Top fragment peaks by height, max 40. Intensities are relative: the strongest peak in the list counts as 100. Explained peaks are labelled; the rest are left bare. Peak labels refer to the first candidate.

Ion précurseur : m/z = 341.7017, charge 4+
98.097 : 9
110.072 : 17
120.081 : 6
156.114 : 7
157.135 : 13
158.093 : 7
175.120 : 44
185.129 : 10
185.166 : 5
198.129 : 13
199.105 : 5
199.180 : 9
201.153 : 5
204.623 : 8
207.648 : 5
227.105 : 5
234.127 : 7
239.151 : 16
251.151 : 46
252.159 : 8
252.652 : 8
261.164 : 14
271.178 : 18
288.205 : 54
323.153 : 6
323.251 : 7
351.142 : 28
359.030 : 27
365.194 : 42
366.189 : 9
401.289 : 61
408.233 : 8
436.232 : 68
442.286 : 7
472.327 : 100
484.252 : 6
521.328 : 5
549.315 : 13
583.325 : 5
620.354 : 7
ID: not identified

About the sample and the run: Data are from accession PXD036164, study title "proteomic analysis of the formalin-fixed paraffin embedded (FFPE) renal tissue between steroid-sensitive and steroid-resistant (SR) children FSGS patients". The sample originates from Homo sapiens. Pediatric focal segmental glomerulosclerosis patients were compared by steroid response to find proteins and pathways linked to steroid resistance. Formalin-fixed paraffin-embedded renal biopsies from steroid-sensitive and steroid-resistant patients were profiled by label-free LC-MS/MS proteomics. The sample: material: kidney biopsy, formalin-fixed paraffin-embedded; clinical group: focal segmental glomerulosclerosis (children). The digest was prepared with trypsin. Setup: Q Exactive HF, HCD.